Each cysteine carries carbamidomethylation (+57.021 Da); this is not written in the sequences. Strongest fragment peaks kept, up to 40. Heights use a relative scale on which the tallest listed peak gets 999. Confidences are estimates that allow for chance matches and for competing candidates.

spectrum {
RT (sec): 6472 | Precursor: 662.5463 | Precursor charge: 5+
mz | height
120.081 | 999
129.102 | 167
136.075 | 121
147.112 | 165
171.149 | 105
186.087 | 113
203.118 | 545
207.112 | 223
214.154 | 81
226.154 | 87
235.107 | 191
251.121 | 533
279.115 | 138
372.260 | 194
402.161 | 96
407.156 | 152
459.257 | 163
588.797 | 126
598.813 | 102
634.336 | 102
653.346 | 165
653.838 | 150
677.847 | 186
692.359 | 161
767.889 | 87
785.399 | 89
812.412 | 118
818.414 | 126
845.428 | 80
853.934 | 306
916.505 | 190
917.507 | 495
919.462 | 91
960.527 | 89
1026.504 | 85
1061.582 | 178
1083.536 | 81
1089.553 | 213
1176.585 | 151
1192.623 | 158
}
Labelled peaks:
* 147.112 = y_1
* 598.813 = y_11++
* 634.336 = y_12++
* 677.847 = y_13++
* 129.102 = y_1-H2O
* 226.154 = y_2-H2O
* 919.462 = b_16-H2O++
* 171.149 = a_2
* 136.075 = immonium Y
Candidates, best first: {"VVNLEQPLCKPYTVVDVSAAMASEHLGRPK": "60%"}

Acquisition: The origin of the sample is Mus musculus. Proteolysis: trypsin. For these measurements the instrument was Orbitrap Exploris 480 and fragmentation was done by HCD.